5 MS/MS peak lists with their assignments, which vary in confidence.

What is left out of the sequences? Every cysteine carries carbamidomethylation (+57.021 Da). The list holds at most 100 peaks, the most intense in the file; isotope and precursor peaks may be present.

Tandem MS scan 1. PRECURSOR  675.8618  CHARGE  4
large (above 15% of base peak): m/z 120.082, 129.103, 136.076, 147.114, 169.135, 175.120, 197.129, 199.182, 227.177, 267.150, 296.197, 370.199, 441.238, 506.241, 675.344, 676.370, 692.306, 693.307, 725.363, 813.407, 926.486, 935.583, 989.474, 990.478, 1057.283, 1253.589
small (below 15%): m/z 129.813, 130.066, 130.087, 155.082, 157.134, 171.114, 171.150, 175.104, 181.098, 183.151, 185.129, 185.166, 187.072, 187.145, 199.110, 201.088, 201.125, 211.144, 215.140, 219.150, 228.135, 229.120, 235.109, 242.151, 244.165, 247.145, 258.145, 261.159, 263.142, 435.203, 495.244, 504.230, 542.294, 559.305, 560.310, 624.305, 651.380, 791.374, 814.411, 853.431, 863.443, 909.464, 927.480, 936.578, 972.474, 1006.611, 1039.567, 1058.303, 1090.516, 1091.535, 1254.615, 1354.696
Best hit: LLIDNVEELLPVVYTPTVGEACQK
Estimated probability: 0.90
Other possibilities: none
Modifications: only the fixed ones
Chemical formula: C121H198N28O39S
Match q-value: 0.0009
Matched peaks: 129.103 -> y1-H2O; 130.087 -> y1-NH3; 136.076 -> Y immonium; 147.114 -> y1; 199.182 -> a2; 227.177 -> b2; 258.145 -> y2-NH3; 296.197 -> internal PVV; 435.203 -> y3; 495.244 -> y9^2; 506.241 -> y4; 560.310 -> internal PVVYT; 651.380 -> b6-NH3; 692.306 -> y6; 693.307 -> y6 isotope; 791.374 -> y7; 909.464 -> b8-NH3; 926.486 -> b8; 989.474 -> y9; 990.478 -> y9 isotope; 1039.567 -> b9; 1090.516 -> y10; 1253.589 -> y11

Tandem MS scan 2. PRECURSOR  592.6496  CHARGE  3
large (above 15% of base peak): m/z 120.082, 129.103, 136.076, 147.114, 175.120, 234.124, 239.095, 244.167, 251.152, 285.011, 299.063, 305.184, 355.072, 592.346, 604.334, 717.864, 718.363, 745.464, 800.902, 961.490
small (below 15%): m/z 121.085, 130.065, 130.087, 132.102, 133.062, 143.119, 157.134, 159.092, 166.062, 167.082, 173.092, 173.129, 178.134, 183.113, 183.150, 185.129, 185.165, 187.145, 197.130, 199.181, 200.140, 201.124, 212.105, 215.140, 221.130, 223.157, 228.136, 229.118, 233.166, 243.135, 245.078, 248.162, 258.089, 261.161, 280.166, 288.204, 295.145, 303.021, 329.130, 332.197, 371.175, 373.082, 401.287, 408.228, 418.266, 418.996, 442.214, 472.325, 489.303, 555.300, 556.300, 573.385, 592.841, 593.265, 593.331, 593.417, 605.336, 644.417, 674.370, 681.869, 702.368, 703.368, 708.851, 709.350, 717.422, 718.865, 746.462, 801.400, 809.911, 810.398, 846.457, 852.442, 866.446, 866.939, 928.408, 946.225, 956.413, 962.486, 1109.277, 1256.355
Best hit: APCIIFIDEIDAIGTK
Estimated probability: 0.99
Other possibilities: none
Modifications: only the fixed ones
Chemical formula: C80H130N18O25S
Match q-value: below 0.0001
Matched peaks: 120.082 -> F immonium; 121.085 -> F immonium isotope; 129.103 -> y1-H2O; 130.087 -> y1-NH3; 147.114 -> y1; 201.124 -> y4-NH3^2; 248.162 -> y2; 305.184 -> y3; 329.130 -> b3; 371.175 -> internal PCI; 418.266 -> y4; 442.214 -> b4; 489.303 -> y5; 555.300 -> b5; 556.300 -> b5 isotope; 604.334 -> y6; 605.336 -> y6 isotope; 674.370 -> a6; 702.368 -> b6; 703.368 -> b6 isotope; 717.422 -> y7; 846.457 -> y8; 961.490 -> y9; 962.486 -> y9 isotope

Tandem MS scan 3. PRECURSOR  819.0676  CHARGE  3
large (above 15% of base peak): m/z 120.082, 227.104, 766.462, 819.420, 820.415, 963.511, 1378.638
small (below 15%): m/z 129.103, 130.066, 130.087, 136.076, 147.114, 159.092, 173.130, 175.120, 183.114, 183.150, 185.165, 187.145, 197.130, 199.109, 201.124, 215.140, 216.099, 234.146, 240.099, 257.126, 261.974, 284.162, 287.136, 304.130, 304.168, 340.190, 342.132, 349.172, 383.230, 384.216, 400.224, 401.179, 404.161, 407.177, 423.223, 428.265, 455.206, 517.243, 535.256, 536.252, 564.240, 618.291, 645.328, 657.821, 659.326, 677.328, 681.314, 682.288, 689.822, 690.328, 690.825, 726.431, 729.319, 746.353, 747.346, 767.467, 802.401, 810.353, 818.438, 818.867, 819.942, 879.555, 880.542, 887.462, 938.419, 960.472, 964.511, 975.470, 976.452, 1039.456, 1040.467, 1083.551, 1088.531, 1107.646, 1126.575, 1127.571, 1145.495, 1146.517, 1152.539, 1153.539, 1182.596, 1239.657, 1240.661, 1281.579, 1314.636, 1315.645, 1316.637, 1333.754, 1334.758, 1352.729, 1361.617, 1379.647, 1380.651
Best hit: GSQQYISLTVPELTQQM[+15.9949]WDSK
Estimated probability: 0.99
Other possibilities: none
Modifications: oxidation on M17
Chemical formula: C107H167N27O37S
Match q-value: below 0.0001
Matched peaks: 129.103 -> y1-H2O; 130.087 -> y1-NH3; 136.076 -> Y immonium; 147.114 -> y1; 159.092 -> W immonium; 234.146 -> y2; 340.190 -> internal PEL; 349.172 -> y3; 401.179 -> b4; 404.161 -> internal QQM[+15.9949]; 517.243 -> y4-H2O; 535.256 -> y4; 536.252 -> a5; 564.240 -> b5; 618.291 -> y5-CH4SO; 657.821 -> y11-CH4SO^2; 659.326 -> b6-H2O; 677.328 -> b6; 681.314 -> y11-NH3^2; 682.288 -> y5; 689.822 -> y11^2; 690.328 -> y11^2 isotope; 690.825 -> y11^2 2nd isotope; 746.353 -> b7-H2O; 747.346 -> b7-NH3; 810.353 -> y6; 938.419 -> y7; 960.472 -> b9-H2O; 1039.456 -> y8; 1040.467 -> y8 isotope; 1152.539 -> y9; 1153.539 -> y9 isotope; 1281.579 -> y10; 1314.636 -> y11-CH4SO; 1315.645 -> y11-CH4SO isotope; 1316.637 -> y11-CH4SO 2nd isotope; 1361.617 -> y11-NH3; 1378.638 -> y11; 1379.647 -> y11 isotope; 1380.651 -> y11 2nd isotope

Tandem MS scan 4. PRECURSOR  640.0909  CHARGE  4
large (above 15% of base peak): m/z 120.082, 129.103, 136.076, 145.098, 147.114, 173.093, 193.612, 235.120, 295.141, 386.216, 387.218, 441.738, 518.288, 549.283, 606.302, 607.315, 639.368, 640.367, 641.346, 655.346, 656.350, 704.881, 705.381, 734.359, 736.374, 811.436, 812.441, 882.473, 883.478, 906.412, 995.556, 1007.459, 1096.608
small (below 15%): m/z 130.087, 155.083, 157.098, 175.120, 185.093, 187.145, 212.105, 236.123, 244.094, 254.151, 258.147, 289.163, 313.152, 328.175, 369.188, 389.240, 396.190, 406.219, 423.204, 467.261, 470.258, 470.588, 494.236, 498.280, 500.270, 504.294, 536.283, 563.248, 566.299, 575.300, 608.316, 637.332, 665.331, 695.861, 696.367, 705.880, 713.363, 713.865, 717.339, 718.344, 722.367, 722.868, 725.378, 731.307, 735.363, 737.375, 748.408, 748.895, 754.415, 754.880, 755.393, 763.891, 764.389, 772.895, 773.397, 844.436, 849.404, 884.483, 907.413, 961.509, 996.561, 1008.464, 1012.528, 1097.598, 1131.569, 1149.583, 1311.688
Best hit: HPGVLKDDVTSPGGTTIAGVHELEK
Estimated probability: 0.50
Other possibilities: HPGVLKDDVTSPGGTTIAGVHEIEK (confidence 0.50)
Matched peaks for the first candidate: 129.103 -> y1-H2O; 130.087 -> y1-NH3; 147.114 -> y1; 155.083 -> internal PG; 157.098 -> internal GV; 185.093 -> internal SP; 212.105 -> internal PGG; 235.120 -> b2; 236.123 -> b2 isotope; 254.151 -> internal PGV; 258.147 -> y2-H2O; 313.152 -> internal PGGT; 328.175 -> y5^2; 369.188 -> y6-NH3^2; 389.240 -> y3; 406.219 -> y7^2; 423.204 -> b8-NH3^2; 441.738 -> y8^2; 470.258 -> y14^3; 470.588 -> y14^3 isotope; 498.280 -> y9^2; 500.270 -> y4-H2O; 504.294 -> b5; 518.288 -> y4; 566.299 -> b11-H2O^2; 575.300 -> b11^2; 637.332 -> y5-H2O; 655.346 -> y5; 656.350 -> y5 isotope; 695.861 -> y14-H2O^2; 696.367 -> y14-H2O^2 isotope; 704.881 -> y14^2; 705.381 -> y14^2 isotope; 705.880 -> y14^2 2nd isotope; 722.367 -> b15-H2O^2; 722.868 -> b15-NH3^2; 748.408 -> y15^2; 754.415 -> y6; 772.895 -> b16-H2O^2; 773.397 -> b16-H2O^2 isotope; 811.436 -> y7; 812.441 -> y7 isotope; 844.436 -> b8-H2O; 882.473 -> y8; 883.478 -> y8 isotope; 884.483 -> y8 2nd isotope; 961.509 -> b9; 995.556 -> y9; 996.561 -> y9 isotope; 1096.608 -> y10; 1131.569 -> b11-H2O; 1149.583 -> b11; 1311.688 -> y13

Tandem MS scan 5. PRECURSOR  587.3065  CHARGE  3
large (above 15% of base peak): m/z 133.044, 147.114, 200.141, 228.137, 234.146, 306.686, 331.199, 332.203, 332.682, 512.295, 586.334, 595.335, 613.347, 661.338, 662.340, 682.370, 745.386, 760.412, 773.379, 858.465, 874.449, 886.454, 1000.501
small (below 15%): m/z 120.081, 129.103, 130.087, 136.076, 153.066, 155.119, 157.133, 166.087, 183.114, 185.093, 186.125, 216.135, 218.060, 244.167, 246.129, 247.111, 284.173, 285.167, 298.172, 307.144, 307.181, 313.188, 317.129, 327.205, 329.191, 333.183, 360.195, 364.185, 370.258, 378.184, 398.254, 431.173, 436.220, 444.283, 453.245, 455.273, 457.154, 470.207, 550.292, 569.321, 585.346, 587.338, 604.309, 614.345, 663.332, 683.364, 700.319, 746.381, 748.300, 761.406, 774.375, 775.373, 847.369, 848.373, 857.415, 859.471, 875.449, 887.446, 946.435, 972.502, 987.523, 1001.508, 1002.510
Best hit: RGALGGTCLNVGCIPSK
Estimated probability: 0.99
Other possibilities: none
Modifications: only the fixed ones
Chemical formula: C72H126N24O23S2
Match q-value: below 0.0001
Matched peaks: 129.103 -> y1-H2O; 130.087 -> y1-NH3; 133.044 -> C(cam) immonium; 147.114 -> y1; 185.093 -> internal PS; 216.135 -> y2-H2O; 218.060 -> internal GC; 228.137 -> b5^2; 234.146 -> y2; 285.167 -> b3; 298.172 -> b7-H2O^2; 307.181 -> b7^2; 313.188 -> y3-H2O; 317.129 -> internal VGC; 327.205 -> internal LNV; 331.199 -> y3; 332.203 -> y3 isotope; 370.258 -> a4; 378.184 -> b8-H2O^2; 398.254 -> b4; 431.173 -> internal NVGC; 444.283 -> y4; 455.273 -> b5; 512.295 -> b6; 550.292 -> b11^2; 585.346 -> a7; 595.335 -> b7-H2O; 604.309 -> y5; 613.347 -> b7; 614.345 -> b7 isotope; 661.338 -> y6; 662.340 -> y6 isotope; 745.386 -> a8; 760.412 -> y7; 773.379 -> b8; 857.415 -> y8-NH3; 858.465 -> a9; 859.471 -> a9 isotope; 874.449 -> y8; 875.449 -> y8 isotope; 886.454 -> b9; 972.502 -> a10; 987.523 -> y9; 1000.501 -> b10; 1001.508 -> b10 isotope; 1002.510 -> b10 2nd isotope

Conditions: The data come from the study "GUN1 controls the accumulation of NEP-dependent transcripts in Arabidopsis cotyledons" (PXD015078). Source species: Arabidopsis thaliana. For digestion, trypsin was used. Source instrument: Q Exactive.